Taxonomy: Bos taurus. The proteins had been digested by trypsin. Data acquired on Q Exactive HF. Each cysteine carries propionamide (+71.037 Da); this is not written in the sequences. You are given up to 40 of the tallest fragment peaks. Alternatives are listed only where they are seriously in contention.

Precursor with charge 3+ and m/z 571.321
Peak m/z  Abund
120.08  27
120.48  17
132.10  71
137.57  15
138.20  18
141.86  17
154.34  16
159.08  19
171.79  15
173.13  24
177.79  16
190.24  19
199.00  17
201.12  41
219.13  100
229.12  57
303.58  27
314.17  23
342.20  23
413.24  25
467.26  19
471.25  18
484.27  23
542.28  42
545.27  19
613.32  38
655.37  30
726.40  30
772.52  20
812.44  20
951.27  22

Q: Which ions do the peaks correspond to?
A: 132.10 = y1 +L | 219.13 = y2 +S | 229.12 = b2 +VE | 342.20 = b3 +I | 471.25 = b4 +E | 542.28 = b5 +A | 655.37 = b6 +I | 726.40 = b7 +A | 201.12 = a2 | 159.08 = int AS | 314.17 = int IEA | 413.24 = int PLTT

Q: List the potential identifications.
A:
  VEIEAIAVQGPLTTASL - 0.99

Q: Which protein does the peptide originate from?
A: 2-iminobutanoate/2-iminopropanoate deaminase (RIDA, Q3T114), residues 121 to 137.